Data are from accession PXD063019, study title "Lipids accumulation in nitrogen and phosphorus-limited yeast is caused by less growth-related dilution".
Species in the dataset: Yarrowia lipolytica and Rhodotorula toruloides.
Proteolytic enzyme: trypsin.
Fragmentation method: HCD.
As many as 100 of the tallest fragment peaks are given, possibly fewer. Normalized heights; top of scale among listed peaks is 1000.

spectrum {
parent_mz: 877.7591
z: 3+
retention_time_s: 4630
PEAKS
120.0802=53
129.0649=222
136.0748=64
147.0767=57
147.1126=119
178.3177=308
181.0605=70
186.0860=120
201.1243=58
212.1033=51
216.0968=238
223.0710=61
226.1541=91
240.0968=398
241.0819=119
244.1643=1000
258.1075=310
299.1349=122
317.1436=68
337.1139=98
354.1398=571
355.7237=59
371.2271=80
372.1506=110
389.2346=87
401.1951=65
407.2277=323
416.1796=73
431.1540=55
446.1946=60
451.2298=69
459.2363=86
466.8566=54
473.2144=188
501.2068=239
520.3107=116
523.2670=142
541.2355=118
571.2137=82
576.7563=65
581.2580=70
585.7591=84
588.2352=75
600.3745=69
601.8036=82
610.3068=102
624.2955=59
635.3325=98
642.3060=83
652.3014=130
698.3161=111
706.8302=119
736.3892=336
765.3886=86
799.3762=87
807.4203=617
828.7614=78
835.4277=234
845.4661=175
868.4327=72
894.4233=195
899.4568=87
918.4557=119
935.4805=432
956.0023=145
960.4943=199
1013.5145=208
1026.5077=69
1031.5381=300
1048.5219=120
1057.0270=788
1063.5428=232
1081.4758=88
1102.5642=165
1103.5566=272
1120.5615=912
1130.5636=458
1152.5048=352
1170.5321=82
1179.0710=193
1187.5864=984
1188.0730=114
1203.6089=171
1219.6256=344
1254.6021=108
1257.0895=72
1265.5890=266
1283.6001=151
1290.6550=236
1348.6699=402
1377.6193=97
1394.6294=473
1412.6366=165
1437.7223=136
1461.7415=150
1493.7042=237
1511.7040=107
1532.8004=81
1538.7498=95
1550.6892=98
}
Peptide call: EQNFSDLQHAIEVGQQATDLYPK
ID confidence: almost certain
Mods: none; Molecular formula: C115H175N31O40; Explained intensity: 72%; Bonds covered: 21 of 22; Source protein: BY PROTMAP: gi|472580707|gb|EMS18485.1| Pol II transcription elongation factor [Rhodosporidium toruloides NP11] gi|647402933|emb|CDR49121.1| RHTO0S23e01068g1_1 [Rhodosporidium toruloides] (FGENESH: predicted gene_1.53, A0A0K3C6C1); Protein positions: 931-953; Taxon: Rhodotorula toruloides
Labelled peaks: 147.1126 y1 +K, 244.1643 y2 +P, 407.2277 y3 +Y, 520.3107 y4 +L, 635.3325 y5 +D, 736.3892 y6 +T, 807.4203 y7 +A, 935.4805 y8 +Q, 1063.5428 y9 +Q, 1120.5615 y10 +G, 1219.6256 y11 +V, 1348.6699 y12 +E, 1461.7415 y13 +I, 1532.8004 y14 +A, 835.4277 y15^2 +H, 899.4568 y16^2 +Q, 956.0023 y17^2 +L, 1013.5145 y18^2 +D, 1057.0270 y19^2 +S, 1130.5636 y20^2 +F, 1187.5864 y21^2 +N, 258.1075 b2 +EQ, 372.1506 b3 +N, 585.7591 b10^2, 1283.6001 b11 +I, 642.3060 b11^2, 1412.6366 b12 +E, 706.8302 b12^2, 1511.7040 b13 +V, 226.1541 y2-18, 918.4557 y8-17, 459.2363 y8-18^2, 523.2670 y9-18^2, 1102.5642 y10-18, 601.8036 y11-17^2, 1048.5219 y19-17^2, 1179.0710 y21-17^2, 240.0968 b2-18, 241.0819 b2-17, 354.1398 b3-18, 501.2068 b4-18, 588.2352 b5-18, 1081.4758 b9-18, 541.2355 b9-18^2, 1152.5048 b10-18, 576.7563 b10-18^2, 1265.5890 b11-18, 1394.6294 b12-18, 698.3161 b12-17^2, 1493.7042 b13-18, 186.0860 internal GQ, 416.1796 internal QATD, 451.2298 internal HAIE, 120.0802 F immonium, 136.0748 Y immonium
Further peaks fit a co-eluting peptide: SQTFSTAADGQTAVEIK/2 at m/z 877.43, with 216.0968 b2, 317.1436 b3, 845.4661 y8, 960.4943 y9, 1031.5381 y10, 1290.6550 y13, 1437.7223 y14